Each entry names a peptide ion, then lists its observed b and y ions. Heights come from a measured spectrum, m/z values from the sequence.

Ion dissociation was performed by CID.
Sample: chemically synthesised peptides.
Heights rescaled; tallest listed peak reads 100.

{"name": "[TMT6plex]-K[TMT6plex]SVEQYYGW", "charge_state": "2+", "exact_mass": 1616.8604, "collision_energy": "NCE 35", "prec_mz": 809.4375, "peaks": [[262.119, 1, "y2"], [425.182, 2, "y3"], [451.789, 14, "b4(2+)"], [515.818, 53, "b5(2+)"], [587.428, 6, "b1"], [588.245, 5, "y4"], [597.350, 100, "b6(2+)"], [674.460, 2, "b2"], [678.882, 83, "b7(2+)"], [707.393, 49, "b8(2+)"], [716.304, 9, "y5"], [773.529, 5, "b3"], [902.571, 13, "b4"], [1030.630, 12, "b5"], [1031.447, 5, "y8"], [1193.693, 10, "b6"], [1356.756, 2, "b7"], [1413.778, 1, "b8"]]}

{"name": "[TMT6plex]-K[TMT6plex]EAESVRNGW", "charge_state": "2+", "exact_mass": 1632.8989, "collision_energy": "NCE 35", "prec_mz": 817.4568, "peaks": [[376.162, 2, "y3"], [502.295, 17, "b5(2+)"], [524.246, 1, "y9(2+)"], [532.263, 22, "y4"], [551.829, 14, "b6(2+)"], [587.428, 41, "b1"], [629.880, 85, "b7(2+)"], [631.331, 20, "y5"], [686.901, 48, "b8(2+)"], [715.412, 81, "b9(2+)"], [716.471, 83, "b2"], [718.363, 100, "y6"], [787.508, 65, "b3"], [847.406, 12, "y7"], [916.550, 88, "b4"], [918.443, 69, "y8"], [1003.582, 18, "b5"], [1047.485, 33, "y9"], [1102.651, 15, "b6"]]}

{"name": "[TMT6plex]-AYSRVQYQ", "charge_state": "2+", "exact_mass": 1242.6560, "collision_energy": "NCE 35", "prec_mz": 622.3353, "peaks": [[301.207, 40, "b1"], [310.140, 35, "y2"], [354.206, 24, "b4(2+)"], [390.704, 6, "y6(2+)"], [403.740, 12, "b5(2+)"], [438.198, 9, "y3"], [464.271, 28, "b2"], [467.769, 75, "b6(2+)"], [472.235, 1, "y7(2+)"], [537.267, 10, "y4"], [549.301, 100, "b7(2+)"], [551.303, 21, "b3"], [693.368, 6, "y5"], [707.404, 10, "b4"], [780.400, 22, "y6"], [806.472, 9, "b5"], [934.531, 18, "b6"], [943.463, 46, "y7"], [1097.594, 13, "b7"]]}

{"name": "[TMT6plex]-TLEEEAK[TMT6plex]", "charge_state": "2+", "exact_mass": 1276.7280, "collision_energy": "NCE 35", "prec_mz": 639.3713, "peaks": [[331.218, 50, "b1"], [353.203, 1, "y4(2+)"], [376.276, 51, "y1"], [417.724, 4, "y5(2+)"], [444.302, 36, "b2"], [447.313, 100, "y2"], [474.266, 7, "y6(2+)"], [573.345, 98, "b3"], [576.355, 65, "y3"], [702.387, 54, "b4"], [705.398, 89, "y4"], [831.430, 81, "b5"], [834.441, 61, "y5"], [902.467, 37, "b6"], [947.525, 73, "y6"]]}

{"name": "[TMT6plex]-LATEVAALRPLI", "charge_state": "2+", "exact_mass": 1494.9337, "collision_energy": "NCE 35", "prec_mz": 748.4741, "peaks": [[245.186, 2, "y2"], [342.239, 13, "y3"], [343.254, 28, "b1"], [414.291, 23, "b2"], [498.340, 10, "y4"], [515.339, 24, "b3"], [577.351, 5, "y11(2+)"], [577.858, 100, "b9(2+)"], [611.424, 9, "y5"], [626.385, 19, "b10(2+)"], [644.382, 61, "b4"], [682.461, 49, "y6"], [753.498, 9, "y7"], [814.487, 29, "b6"], [852.567, 40, "y8"], [885.524, 36, "b7"], [981.609, 21, "y9"], [998.608, 21, "b8"], [1082.657, 35, "y10"], [1153.694, 54, "y11"], [1154.709, 36, "b9"]]}

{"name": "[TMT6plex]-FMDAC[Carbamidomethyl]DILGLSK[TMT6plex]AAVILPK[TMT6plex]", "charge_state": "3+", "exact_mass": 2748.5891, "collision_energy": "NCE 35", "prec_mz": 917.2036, "peaks": [[376.276, 39, "y1"], [377.239, 13, "b1"], [470.823, 4, "y7(2+)"], [473.328, 96, "y2"], [508.279, 4, "b2"], [586.413, 24, "y3"], [623.306, 50, "b3"], [649.452, 15, "y8(2+)"], [692.968, 20, "y9(2+)"], [694.343, 7, "b4"], [699.497, 22, "y4"], [749.510, 9, "y10(2+)"], [778.021, 17, "y11(2+)"], [798.565, 63, "y5"], [834.563, 35, "y12(2+)"], [854.374, 9, "b5"], [869.602, 28, "y6"], [891.105, 41, "y13(2+)"], [905.486, 30, "b12(2+)"], [940.639, 22, "y7"], [941.004, 41, "b13(2+)"], [948.619, 7, "y14(2+)"], [969.401, 41, "b6"], [976.523, 65, "b14(2+)"], [1026.057, 87, "b15(2+)"], [1028.634, 15, "y15(2+)"], [1064.152, 46, "y16(2+)"], [1082.485, 80, "b7"], [1121.666, 22, "y17(2+)"], [1139.141, 100, "b17(2+)"], [1187.186, 22, "y18(2+)"], [1187.668, 26, "b18(2+)"], [1195.569, 20, "b8"], [1252.590, 41, "b9"], [1297.897, 61, "y8"], [1365.674, 15, "b10"], [1384.929, 2, "y9"], [1498.013, 7, "y10"], [1555.035, 4, "y11"]]}

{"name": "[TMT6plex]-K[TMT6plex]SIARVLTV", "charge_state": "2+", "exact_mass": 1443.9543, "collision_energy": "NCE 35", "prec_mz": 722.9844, "peaks": [[429.794, 12, "b4(2+)"], [507.845, 76, "b5(2+)"], [557.379, 47, "b6(2+)"], [587.388, 41, "y5"], [613.921, 100, "b7(2+)"], [658.425, 18, "y6"], [664.445, 71, "b8(2+)"], [771.509, 12, "y7"], [787.544, 12, "b3"], [858.541, 65, "y8"]]}

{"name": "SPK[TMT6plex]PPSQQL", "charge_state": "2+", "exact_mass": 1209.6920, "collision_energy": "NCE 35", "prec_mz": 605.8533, "peaks": [[260.160, 3, "y2"], [475.251, 2, "y4"], [476.277, 9, "b7(2+)"], [513.811, 14, "y7(2+)"], [540.306, 52, "b8(2+)"], [542.350, 100, "b3"], [562.337, 5, "y8(2+)"], [572.304, 5, "y5"], [639.403, 2, "b4"], [669.357, 96, "y6"], [823.488, 2, "b6"], [951.546, 10, "b7"], [1026.615, 2, "y7"]]}

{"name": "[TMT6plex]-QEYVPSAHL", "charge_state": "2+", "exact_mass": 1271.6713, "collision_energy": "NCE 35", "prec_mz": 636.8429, "peaks": [[269.161, 21, "y2"], [340.198, 5, "y3"], [358.229, 3, "b1"], [393.711, 1, "y7(2+)"], [427.230, 2, "y4"], [458.232, 3, "y8(2+)"], [487.271, 11, "b2"], [524.283, 46, "y5"], [571.296, 80, "b8(2+)"], [650.335, 16, "b3"], [749.403, 100, "b4"], [786.414, 4, "y7"], [846.456, 3, "b5"], [915.457, 5, "y8"], [933.488, 13, "b6"], [1004.525, 84, "b7"]]}

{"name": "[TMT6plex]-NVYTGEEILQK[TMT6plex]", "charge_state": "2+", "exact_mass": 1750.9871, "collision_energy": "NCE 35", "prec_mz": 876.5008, "peaks": [[344.213, 54, "b1"], [376.276, 47, "y1"], [443.282, 68, "b2"], [504.334, 42, "y2"], [606.345, 64, "b3"], [617.418, 71, "y3"], [707.393, 43, "b4"], [730.502, 46, "y4"], [764.414, 12, "b5"], [859.545, 45, "y5"], [893.457, 26, "b6"], [988.588, 12, "y6"], [1022.499, 71, "b7"], [1045.609, 66, "y7"], [1135.583, 58, "b8"], [1146.657, 84, "y8"], [1248.667, 53, "b9"], [1309.720, 100, "y9"], [1376.726, 43, "b10"], [1408.788, 37, "y10"]]}

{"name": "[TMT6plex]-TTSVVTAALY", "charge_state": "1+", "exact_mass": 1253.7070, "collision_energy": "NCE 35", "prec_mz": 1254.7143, "peaks": [[432.266, 2, "b2"], [519.298, 6, "b3"], [618.366, 17, "b4"], [717.434, 27, "b5"], [818.482, 21, "b6"], [823.456, 1, "y8"], [889.519, 35, "b7"], [960.556, 100, "b8"], [1073.640, 95, "b9"]]}

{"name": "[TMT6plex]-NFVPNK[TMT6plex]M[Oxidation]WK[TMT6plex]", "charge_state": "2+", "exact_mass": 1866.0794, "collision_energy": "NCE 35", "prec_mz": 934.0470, "peaks": [[344.213, 16, "b1"], [376.276, 9, "y1"], [491.282, 49, "b2"], [562.355, 23, "y2"], [579.855, 2, "b6(2+)"], [590.350, 89, "b3"], [639.376, 20, "y6(2+)"], [653.373, 1, "b7(2+)"], [687.403, 4, "b4"], [688.910, 6, "y7(2+)"], [709.390, 5, "y3"], [746.413, 5, "b8(2+)"], [762.444, 7, "y8(2+)"], [801.446, 5, "b5"], [1066.648, 3, "y4"], [1158.703, 9, "b6"], [1180.691, 2, "y5"], [1277.744, 100, "y6"], [1305.739, 5, "b7"], [1376.812, 12, "y7"], [1491.818, 6, "b8"], [1523.881, 4, "y8"]]}